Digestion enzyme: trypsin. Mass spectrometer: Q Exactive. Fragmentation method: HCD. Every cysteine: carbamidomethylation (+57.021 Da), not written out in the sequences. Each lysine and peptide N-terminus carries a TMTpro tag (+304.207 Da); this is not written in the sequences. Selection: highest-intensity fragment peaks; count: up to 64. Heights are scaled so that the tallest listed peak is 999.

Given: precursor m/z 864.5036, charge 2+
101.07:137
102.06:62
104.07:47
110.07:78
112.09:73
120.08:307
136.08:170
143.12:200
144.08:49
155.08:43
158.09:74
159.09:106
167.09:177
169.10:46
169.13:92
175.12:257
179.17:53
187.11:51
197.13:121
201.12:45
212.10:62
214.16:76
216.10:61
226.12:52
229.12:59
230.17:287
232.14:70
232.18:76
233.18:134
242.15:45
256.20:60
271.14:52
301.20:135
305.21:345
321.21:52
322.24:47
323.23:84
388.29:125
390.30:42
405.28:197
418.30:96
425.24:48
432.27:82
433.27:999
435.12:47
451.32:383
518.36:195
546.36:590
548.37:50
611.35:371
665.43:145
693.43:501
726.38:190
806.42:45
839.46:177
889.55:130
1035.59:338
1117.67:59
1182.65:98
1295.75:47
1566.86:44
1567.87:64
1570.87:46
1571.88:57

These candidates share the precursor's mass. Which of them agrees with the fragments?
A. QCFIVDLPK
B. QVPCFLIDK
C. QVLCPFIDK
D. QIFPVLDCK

Choice D, QIFPVLDCK. Counting the matched b and y ions gives 4 for A, 3 for B, 3 for C and 12 for D.

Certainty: secure
Fragment matches: {"y1 +K": 451.32, "y2 +C": 611.35, "y3 +D": 726.38, "y4 +L": 839.46, "y6 +PV": 1035.59, "y7 +F": 1182.65, "y8 +I": 1295.75, "b1 +Q": 433.27, "b2 +I": 546.36, "b3 +F": 693.43, "b5 +PV": 889.55, "b7 +LD": 1117.67, "a1": 405.28, "a2": 518.36, "a3": 665.43, "int. PV-28": 169.13, "int. PV": 197.13, "int. LD-28": 201.12, "int. LD": 229.12, "int. PVLD": 425.24, "immonium Q": 101.07, "immonium F": 120.08, "tag ion": 305.21}